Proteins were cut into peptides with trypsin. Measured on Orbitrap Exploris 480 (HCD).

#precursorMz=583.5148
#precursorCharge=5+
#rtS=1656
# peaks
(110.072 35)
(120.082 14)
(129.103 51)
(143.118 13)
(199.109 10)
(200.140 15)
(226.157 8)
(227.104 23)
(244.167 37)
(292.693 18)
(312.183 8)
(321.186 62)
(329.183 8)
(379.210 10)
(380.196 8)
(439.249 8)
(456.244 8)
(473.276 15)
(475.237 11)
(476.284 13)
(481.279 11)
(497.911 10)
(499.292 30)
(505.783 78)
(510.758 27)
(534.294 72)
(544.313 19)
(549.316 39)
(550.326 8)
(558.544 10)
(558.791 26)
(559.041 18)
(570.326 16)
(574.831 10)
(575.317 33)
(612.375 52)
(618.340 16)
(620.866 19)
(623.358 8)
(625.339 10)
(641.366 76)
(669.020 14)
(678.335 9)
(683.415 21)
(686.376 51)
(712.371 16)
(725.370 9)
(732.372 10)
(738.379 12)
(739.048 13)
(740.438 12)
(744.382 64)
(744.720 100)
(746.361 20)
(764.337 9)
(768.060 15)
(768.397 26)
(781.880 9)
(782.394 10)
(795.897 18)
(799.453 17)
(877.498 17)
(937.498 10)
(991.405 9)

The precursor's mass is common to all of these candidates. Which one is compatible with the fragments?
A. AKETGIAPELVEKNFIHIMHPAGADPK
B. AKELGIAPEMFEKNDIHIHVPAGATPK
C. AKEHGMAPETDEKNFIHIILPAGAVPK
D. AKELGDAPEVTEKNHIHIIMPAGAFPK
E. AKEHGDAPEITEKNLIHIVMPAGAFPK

B. How many b and y ions does each candidate match? 4 for A, 21 for B, 3 for C, 5 for D and 3 for E.

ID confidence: secure
Fragment assignments:
Imm-H 110.072
Imm-F 120.082
y1-H2O 129.103
int(TP) 199.109
b2 200.140
y2-H2O 226.157
int(PE) 227.104
y2 244.167
y7-H2O++ 312.183
y7++ 321.186
b3 329.183
y9++ 439.249
y5-NH3 456.244
y5 473.276
b5-H2O 481.279
b5 499.292
y6 544.313
b6 612.375
y12++ 620.866
y7-H2O 623.358
y17+++ 625.339
y7 641.366
y18+++ 669.020
b7 683.415
b19+++ 725.370
y8 740.438
y20+++ 744.382
y20+++ isotope 744.720
y21+++ 768.060
y21+++ isotope 768.397
y15++ 799.453
y9 877.498
y17++ 937.498